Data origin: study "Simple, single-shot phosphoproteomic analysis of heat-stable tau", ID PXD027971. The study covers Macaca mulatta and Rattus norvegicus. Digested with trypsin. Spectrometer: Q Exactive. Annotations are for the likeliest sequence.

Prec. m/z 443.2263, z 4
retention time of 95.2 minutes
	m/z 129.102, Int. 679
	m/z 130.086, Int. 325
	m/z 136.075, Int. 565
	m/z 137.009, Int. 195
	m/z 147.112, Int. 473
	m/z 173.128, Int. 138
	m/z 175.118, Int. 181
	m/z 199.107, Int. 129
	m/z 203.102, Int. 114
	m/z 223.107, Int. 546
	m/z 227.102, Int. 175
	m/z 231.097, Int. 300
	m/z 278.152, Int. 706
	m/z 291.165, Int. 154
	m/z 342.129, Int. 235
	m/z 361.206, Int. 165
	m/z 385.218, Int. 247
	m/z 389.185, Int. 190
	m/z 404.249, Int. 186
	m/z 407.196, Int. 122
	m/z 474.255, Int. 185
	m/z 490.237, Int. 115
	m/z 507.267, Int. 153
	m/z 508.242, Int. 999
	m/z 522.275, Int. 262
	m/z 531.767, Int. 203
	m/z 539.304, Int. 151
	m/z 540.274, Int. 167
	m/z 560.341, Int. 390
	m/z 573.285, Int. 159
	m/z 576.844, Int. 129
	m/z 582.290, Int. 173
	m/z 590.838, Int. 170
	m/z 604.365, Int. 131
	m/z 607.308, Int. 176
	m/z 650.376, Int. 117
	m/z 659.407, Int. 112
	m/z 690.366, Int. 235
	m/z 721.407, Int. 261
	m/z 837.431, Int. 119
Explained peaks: {"y4": 508.24, "y2": 278.15, "y1-H2O": 129.10, "y1": 147.11, "y1-NH3": 130.09, "TE internal": 231.10, "b4": 522.28, "b6": 721.41, "b3": 385.22, "PED internal": 342.13, "b9++": 531.77, "y3-H2O": 389.19, "b8++": 474.26, "y5": 607.31, "PE internal": 227.10, "b10++": 582.29, "b6++": 361.21, "b10-H2O++": 573.29, "PE-CO internal": 199.11, "y3": 407.20, "b5": 650.38, "TE-CO internal": 203.10}
Peptide candidates:
1) RVEHKAPEDTVTEMK: almost certain, 99%
Mods: none
Formula: C74H124N22O26S
Theoretical neutral mass: 1768.8778 Da
Mass error: -1.0 ppm
Bonds covered: 11 of 14
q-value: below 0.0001